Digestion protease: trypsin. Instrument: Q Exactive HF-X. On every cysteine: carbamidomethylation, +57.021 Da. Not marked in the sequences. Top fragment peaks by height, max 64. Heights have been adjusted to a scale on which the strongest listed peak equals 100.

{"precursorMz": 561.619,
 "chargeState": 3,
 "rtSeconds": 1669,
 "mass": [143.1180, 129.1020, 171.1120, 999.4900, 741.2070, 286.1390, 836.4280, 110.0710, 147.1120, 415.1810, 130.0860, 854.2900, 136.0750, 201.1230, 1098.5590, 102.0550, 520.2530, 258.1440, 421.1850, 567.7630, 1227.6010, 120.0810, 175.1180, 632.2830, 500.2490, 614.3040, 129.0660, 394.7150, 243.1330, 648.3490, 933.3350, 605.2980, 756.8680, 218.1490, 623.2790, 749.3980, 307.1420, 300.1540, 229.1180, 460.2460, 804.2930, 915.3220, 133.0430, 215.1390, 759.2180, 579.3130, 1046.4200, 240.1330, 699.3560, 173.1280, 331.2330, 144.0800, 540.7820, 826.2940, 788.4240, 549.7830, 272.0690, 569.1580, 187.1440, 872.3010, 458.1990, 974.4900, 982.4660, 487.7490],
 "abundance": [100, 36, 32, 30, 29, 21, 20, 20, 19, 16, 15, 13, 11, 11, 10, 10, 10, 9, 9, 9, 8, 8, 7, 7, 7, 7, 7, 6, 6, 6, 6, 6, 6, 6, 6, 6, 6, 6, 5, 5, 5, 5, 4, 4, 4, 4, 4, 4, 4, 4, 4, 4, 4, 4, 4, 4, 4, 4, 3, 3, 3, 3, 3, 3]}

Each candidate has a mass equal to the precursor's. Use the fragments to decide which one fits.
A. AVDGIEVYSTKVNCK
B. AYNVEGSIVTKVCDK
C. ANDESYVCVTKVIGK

A. b and y ions with a match: 17 for A, 1 for B and 2 for C.

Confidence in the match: 99%
Ion assignments:
m/z 147.1120: y1
m/z 307.1420: y2
m/z 421.1850: y3
m/z 520.2530: y4
m/z 648.3490: y5
m/z 749.3980: y6
m/z 836.4280: y7
m/z 999.4900: y8
m/z 500.2490: y8++
m/z 1098.5590: y9
m/z 549.7830: y9++
m/z 1227.6010: y10
m/z 614.3040: y10++
m/z 699.3560: y12++
m/z 756.8680: y13++
m/z 171.1120: b2
m/z 286.1390: b3
m/z 129.1020: y1-H2O
m/z 130.0860: y1-NH3
m/z 982.4660: y8-NH3
m/z 540.7820: y9-H2O++
m/z 605.2980: y10-H2O++
m/z 143.1180: a2
m/z 258.1440: a3
m/z 201.1230: internal-EV-CO
m/z 215.1390: internal-IE-CO
m/z 229.1180: internal-EV
m/z 243.1330: internal-IE
m/z 300.1540: internal-GIE
m/z 415.1810: internal-DGIE
m/z 102.0550: imm. E
m/z 133.0430: imm. C(cam)
m/z 136.0750: imm. Y